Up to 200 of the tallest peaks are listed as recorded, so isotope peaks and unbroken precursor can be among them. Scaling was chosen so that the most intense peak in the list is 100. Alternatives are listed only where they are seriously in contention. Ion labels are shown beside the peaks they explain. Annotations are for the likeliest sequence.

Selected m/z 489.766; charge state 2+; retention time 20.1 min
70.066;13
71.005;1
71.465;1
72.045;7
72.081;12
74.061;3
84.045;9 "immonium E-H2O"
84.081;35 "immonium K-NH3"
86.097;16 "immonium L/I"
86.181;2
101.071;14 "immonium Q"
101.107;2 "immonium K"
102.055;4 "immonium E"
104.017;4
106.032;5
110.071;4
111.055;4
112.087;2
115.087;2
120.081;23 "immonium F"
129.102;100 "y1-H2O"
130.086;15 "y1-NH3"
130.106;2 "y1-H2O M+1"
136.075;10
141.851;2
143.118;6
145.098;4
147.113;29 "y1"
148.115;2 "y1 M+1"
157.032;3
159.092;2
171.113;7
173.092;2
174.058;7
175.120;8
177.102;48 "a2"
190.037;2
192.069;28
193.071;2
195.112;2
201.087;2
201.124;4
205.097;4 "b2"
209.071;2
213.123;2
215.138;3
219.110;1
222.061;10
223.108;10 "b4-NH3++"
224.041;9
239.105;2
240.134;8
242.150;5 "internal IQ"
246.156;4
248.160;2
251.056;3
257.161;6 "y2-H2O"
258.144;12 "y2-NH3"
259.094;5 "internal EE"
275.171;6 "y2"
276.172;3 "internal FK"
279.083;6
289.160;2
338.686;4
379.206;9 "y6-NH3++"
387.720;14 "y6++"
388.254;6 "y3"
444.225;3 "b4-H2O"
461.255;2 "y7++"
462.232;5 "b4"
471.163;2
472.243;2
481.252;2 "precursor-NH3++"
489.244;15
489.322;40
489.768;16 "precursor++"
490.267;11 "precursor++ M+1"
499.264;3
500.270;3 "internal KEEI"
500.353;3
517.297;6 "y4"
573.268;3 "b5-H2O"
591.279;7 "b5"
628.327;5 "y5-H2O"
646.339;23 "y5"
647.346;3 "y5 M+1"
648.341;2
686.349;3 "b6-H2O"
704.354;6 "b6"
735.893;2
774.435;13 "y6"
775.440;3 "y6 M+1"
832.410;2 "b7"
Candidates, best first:
#1 GFKEEIQK | 0.99
Elemental formula: C44H71N11O14
Calculated monoisotopic mass: 977.5182 Da
Backbone bonds with an ion: 7 of 7
From protein: Bcl-2-associated transcription factor 1 (Bclaf1, Q8K019)
Organism: Mus musculus
Measured neutral mass: 977.517 Da
Stretches of unproven order: none

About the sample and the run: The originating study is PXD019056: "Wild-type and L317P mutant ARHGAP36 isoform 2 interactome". Sample from Mus musculus. Recorded for this sample: strain: NIH-3T3; material: fibroblast cells; treatment: retroviral transduction of ARHGAP36-LAP; time: 24 hours after transduction; medium: DMEM with 10% calf serum; extract: LAP tandem affinity purification (anti-GFP and S-protein beads), on-bead digest. Digest: trypsin.